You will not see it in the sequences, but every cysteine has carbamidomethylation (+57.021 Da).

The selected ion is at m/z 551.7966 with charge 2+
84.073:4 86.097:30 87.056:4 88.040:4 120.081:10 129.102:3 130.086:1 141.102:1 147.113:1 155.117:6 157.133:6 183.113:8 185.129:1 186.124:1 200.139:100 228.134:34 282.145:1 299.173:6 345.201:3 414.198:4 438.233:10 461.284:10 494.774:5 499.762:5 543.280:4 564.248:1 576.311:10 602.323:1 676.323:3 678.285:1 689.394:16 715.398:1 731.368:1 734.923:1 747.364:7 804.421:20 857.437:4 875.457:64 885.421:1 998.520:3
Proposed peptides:
#1 NIADLDSARK (99%)
Calculated mass: 1101.5778 Da; Precursor mass error: +0.7 ppm; Share of listed intensity explained: 84%; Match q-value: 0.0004; Precursor neutral mass: 1101.579 Da; Order not fixed by the main ion series: S7-R9
Ion assignments: {"86.097": "imm(L/I)", "87.056": "a1", "88.040": "imm(D)", "129.102": "y1-H2O", "130.086": "y1-NH3", "147.113": "y1", "157.133": "int. IA-CO", "185.129": "int. IA", "200.139": "a2", "228.134": "b2", "282.145": "b3-NH3", "299.173": "b3", "345.201": "y6++", "414.198": "b4", "438.233": "y8++", "461.284": "y4", "494.774": "y9++", "543.280": "prec-NH3++", "576.311": "y5", "689.394": "y6", "804.421": "y7", "875.457": "y8"}

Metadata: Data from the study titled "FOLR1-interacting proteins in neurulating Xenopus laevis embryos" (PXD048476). The sample was prepared from Xenopus laevis. Enzyme used for proteolysis: trypsin. MS/MS acquired on Q Exactive.